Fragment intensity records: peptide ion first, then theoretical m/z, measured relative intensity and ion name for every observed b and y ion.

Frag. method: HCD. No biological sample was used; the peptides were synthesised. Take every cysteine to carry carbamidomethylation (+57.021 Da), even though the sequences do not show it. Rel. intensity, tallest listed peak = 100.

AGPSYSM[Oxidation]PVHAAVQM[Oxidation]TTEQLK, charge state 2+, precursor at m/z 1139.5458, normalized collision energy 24
388.255 (31%) <y3>
710.281 (50%) <b7>
858.426 (26%) <y15^2>
901.942 (42%) <y16^2>
906.403 (40%) <b9>
983.474 (32%) <y17^2>
994.487 (39%) <y8>
1009.951 (33%) <b19^2>
1043.462 (56%) <b10>
1066.493 (100%) <b20^2>
1114.499 (39%) <b11>
1164.593 (63%) <y10>
1235.630 (31%) <y11>
1284.604 (35%) <b13>
1372.689 (37%) <y12>
1568.810 (79%) <y14>

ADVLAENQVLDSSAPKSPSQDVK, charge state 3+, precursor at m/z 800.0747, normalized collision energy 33
147.113 (15%) <y1>
187.071 (21%) <b2>
246.181 (30%) <y2>
286.140 (100%) <b3>
361.208 (7%) <y3>
399.224 (22%) <b4>
470.261 (10%) <b5>
489.267 (2%) <y4>
493.269 (7%) <y9^2>
528.788 (3%) <y10^2>
572.304 (1%) <y11^2>
576.299 (4%) <y5>
599.304 (4%) <b6>
615.820 (8%) <y12^2>
673.352 (42%) <y6>
729.875 (19%) <y14^2>
760.384 (23%) <y7>
779.410 (17%) <y15^2>
841.405 (3%) <b8>
843.439 (6%) <y16^2>
888.479 (4%) <y8>
900.460 (18%) <y17^2>
940.473 (2%) <b9>
964.982 (14%) <y18^2>
985.531 (52%) <y9>
1000.500 (27%) <y19^2>
1056.568 (11%) <y10>
1057.042 (8%) <y20^2>
1143.600 (9%) <y11>
1230.632 (17%) <y12>
1345.659 (20%) <y13>
1458.743 (22%) <y14>
1557.812 (6%) <y15>

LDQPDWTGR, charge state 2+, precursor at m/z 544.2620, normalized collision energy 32
175.119 (2%) <y1>
229.118 (14%) <b2>
232.140 (7%) <y2>
260.137 (1%) <y4^2>
317.651 (1%) <y5^2>
333.188 (13%) <y3>
357.177 (8%) <b3>
366.177 (9%) <y6^2>
430.206 (1%) <y7^2>
519.267 (26%) <y4>
634.294 (11%) <y5>
731.347 (100%) <y6>
859.406 (8%) <y7>
974.433 (10%) <y8>

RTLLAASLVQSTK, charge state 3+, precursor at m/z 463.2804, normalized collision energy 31
147.113 (33%) <y1>
248.160 (6%) <y2>
335.193 (32%) <y3>
371.240 (38%) <b3>
484.324 (60%) <b4>
555.361 (85%) <b5>
562.320 (100%) <y5>
626.398 (43%) <b6>
675.404 (31%) <y6>
713.430 (34%) <b7>
762.436 (47%) <y7>
826.515 (17%) <b8>
833.473 (14%) <y8>

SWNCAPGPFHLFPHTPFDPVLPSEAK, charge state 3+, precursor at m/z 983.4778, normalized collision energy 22
147.113 (4%) <y1>
218.150 (11%) <y2>
274.119 (7%) <b2>
388.162 (4%) <b3>
531.277 (15%) <y5>
548.192 (10%) <b4>
600.319 (6%) <y11^2>
619.229 (20%) <b5>
644.361 (3%) <y6>
650.843 (5%) <y12^2>
767.899 (26%) <y14^2>
824.878 (8%) <b14^2>
840.483 (50%) <y8>
875.401 (63%) <b15^2>
897.975 (5%) <y16^2>
1054.975 (57%) <b18^2>
1088.565 (7%) <y19^2>
1117.076 (5%) <y20^2>
1153.036 (4%) <b20^2>
1165.602 (100%) <y21^2>
1199.631 (33%) <y11>
1201.121 (13%) <y22^2>
1209.578 (12%) <b21^2>
1267.568 (5%) <b11>
1281.136 (7%) <y23^2>
1300.678 (7%) <y12>
1338.157 (5%) <y24^2>
1366.142 (7%) <b24^2>
1401.660 (4%) <b25^2>
1414.636 (14%) <b12>

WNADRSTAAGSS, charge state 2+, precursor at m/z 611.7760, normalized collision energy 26
106.050 (20%) <y1>
193.082 (84%) <y2>
250.103 (41%) <y3>
301.130 (56%) <b2>
321.140 (39%) <y4>
372.167 (13%) <b3>
392.178 (17%) <y5>
416.191 (2%) <b7^2>
451.709 (18%) <b8^2>
461.715 (3%) <y10^2>
487.228 (28%) <b9^2>
493.225 (13%) <y6>
515.739 (58%) <b10^2>
518.736 (2%) <y11^2>
559.255 (93%) <b11^2>
580.257 (5%) <y7>
643.295 (9%) <b5>
730.327 (10%) <b6>
736.358 (8%) <y8>
831.374 (22%) <b7>
851.385 (23%) <y9>
902.411 (71%) <b8>
922.422 (95%) <y10>
973.449 (100%) <b9>
1030.470 (72%) <b10>
1036.465 (37%) <y11>
1117.502 (10%) <b11>

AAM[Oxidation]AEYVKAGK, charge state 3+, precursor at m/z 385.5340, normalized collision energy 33
143.081 (60%) <b2>
147.113 (73%) <y1>
204.134 (45%) <y2>
275.171 (100%) <y3>
290.117 (30%) <b3>
333.203 (22%) <y6^2>
403.266 (82%) <y4>
433.243 (18%) <y8^2>
502.335 (56%) <y5>
506.760 (19%) <y9^2>
665.398 (90%) <y6>
794.441 (55%) <y7>
865.478 (54%) <y8>

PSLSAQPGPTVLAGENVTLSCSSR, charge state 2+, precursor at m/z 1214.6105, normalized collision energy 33
175.119 (6%) <y1>
185.092 (29%) <b2>
262.151 (4%) <y2>
298.176 (35%) <b3>
349.183 (9%) <y3>
385.208 (34%) <b4>
456.245 (33%) <b5>
509.214 (10%) <y4>
584.304 (64%) <b6>
596.246 (34%) <y5>
681.357 (7%) <b7>
709.330 (17%) <y6>
738.378 (7%) <b8>
810.377 (29%) <y7>
845.925 (4%) <y16^2>
874.436 (2%) <y17^2>
909.446 (11%) <y8>
922.962 (48%) <y18^2>
936.479 (6%) <b10>
986.991 (2%) <y19^2>
1023.489 (26%) <y9>
1035.547 (10%) <b11>
1122.568 (2%) <y22^2>
1148.631 (3%) <b12>
1152.531 (8%) <y10>
1209.553 (52%) <y11>
1280.590 (55%) <y12>
1393.674 (56%) <y13>
1492.742 (12%) <y14>
1593.790 (2%) <y15>
1690.843 (17%) <y16>
1747.864 (13%) <y17>
1844.917 (100%) <y18>

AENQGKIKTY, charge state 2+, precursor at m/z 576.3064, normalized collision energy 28
182.081 (30%) <y1>
201.087 (44%) <b2>
283.129 (97%) <y2>
315.130 (16%) <b3>
411.224 (42%) <y3>
419.245 (7%) <y7^2>
435.246 (12%) <b8^2>
443.188 (17%) <b4>
476.267 (100%) <y8^2>
485.769 (81%) <b9^2>
500.210 (6%) <b5>
524.308 (19%) <y4>
540.788 (18%) <y9^2>
628.305 (20%) <b6>
652.403 (10%) <y5>
709.424 (60%) <y6>
741.389 (54%) <b7>
837.483 (14%) <y7>
869.484 (64%) <b8>
951.526 (30%) <y8>